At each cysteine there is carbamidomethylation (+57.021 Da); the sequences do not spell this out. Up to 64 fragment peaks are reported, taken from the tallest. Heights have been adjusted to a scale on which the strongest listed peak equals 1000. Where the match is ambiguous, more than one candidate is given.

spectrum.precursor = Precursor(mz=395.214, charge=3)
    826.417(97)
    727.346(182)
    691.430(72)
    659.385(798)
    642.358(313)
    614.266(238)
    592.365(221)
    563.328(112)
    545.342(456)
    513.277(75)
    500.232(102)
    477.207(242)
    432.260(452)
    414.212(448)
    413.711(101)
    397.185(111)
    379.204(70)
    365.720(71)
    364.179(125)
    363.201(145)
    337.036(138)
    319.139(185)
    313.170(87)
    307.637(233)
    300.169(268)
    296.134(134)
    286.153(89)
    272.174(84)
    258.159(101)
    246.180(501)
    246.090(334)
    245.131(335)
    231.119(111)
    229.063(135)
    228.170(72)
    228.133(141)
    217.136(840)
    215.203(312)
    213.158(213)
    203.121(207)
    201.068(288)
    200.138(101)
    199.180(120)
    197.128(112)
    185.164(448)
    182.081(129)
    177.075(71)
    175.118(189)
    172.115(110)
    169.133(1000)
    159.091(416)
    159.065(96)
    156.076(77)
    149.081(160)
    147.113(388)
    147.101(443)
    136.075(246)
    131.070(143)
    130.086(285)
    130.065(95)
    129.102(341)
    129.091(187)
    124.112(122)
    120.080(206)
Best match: LMLVLHGTHY (99%)
Modified residues: none
Intensity explained: 21%
Cleavages seen: 7 of 9
From protein: Mucin-2 (Fcgbpl1, E9PVG8)
Position in protein: 2031-2040
Neutral mass: 1182.620 Da
Termini: one end was not made by the enzyme
Order taken from the database: L1-M2, G7-T8
Ions assigned:
182.081	y1
319.139	y2
477.207	y4
614.266	y5
307.637	y5++
727.346	y6
364.179	y6++
826.417	y7
413.711	y7++
245.131	b2
217.136	a2
296.134	int HGT
136.075	imm. Y

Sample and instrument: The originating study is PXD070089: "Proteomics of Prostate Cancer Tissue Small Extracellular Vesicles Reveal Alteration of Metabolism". Sample: Mus musculus. The sample: material: prostate tissue small extracellular vesicles; extract: ultracentrifugation with iodixanol density cushion. Enzyme used for proteolysis: trypsin. The fragmentation method was HCD, and the measurements were made on Q Exactive HF.